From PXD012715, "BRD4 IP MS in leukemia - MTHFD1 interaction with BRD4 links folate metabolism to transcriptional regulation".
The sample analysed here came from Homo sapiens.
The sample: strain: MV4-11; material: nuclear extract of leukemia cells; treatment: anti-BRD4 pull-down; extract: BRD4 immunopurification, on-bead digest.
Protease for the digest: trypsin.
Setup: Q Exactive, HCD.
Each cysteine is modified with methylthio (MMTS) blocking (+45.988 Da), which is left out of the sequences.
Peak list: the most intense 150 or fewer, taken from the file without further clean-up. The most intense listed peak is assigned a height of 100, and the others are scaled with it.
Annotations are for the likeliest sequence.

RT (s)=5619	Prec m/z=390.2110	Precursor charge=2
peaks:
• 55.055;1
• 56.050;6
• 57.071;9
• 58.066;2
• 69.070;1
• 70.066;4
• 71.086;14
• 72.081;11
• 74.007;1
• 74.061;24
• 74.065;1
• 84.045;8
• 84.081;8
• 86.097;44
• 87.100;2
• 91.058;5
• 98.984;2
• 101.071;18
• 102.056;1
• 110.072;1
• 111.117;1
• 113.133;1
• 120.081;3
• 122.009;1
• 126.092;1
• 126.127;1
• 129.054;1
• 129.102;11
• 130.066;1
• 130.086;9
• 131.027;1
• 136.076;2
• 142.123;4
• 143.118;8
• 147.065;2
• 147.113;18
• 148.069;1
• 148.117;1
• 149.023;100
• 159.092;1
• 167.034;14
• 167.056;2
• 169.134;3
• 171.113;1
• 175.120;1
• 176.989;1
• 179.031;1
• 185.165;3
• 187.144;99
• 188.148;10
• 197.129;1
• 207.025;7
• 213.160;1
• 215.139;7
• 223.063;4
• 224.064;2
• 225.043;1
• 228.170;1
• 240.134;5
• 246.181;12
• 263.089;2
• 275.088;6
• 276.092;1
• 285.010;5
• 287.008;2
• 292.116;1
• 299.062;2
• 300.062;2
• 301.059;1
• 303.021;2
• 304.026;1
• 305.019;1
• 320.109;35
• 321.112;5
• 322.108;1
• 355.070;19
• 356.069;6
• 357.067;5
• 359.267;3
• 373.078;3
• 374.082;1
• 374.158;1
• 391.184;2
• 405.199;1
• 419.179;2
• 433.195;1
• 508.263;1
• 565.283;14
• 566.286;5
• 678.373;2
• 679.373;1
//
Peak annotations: 147.113 (y1), 246.181 (y2), 359.267 (y3), 508.263 (y4), 565.283 (y5), 678.373 (y6), 215.139 (b2), 129.102 (y1-H2O), 130.086 (y1-NH3), 228.170 (y2-H2O), 197.129 (b2-H2O), 74.061 (a1), 187.144 (a2), 143.118 (internal-LG-CO), 171.113 (internal-LG), 179.031 (internal-GC-CO), 185.165 (internal-LV-CO), 207.025 (internal-GC), 213.160 (internal-LV), 263.089 (internal-CL), 320.109 (internal-LGC), 419.179 (internal-GCLV), 433.195 (internal-LGCL), 72.081 (imm. V), 84.081 (imm. K-NH3), 86.097 (imm. L/I), 87.100 (imm. L/I 13C), 148.117 (y1 13C), 188.148 (a2 13C), 321.112 (internal-LGC 13C), 566.286 (y5 13C), 679.373 (y6 13C)
Top hit: TLGCLVK
Posterior probability: 80%
Could also be: something unlisted (confidence 20%)
Neutral mass: 778.407 Da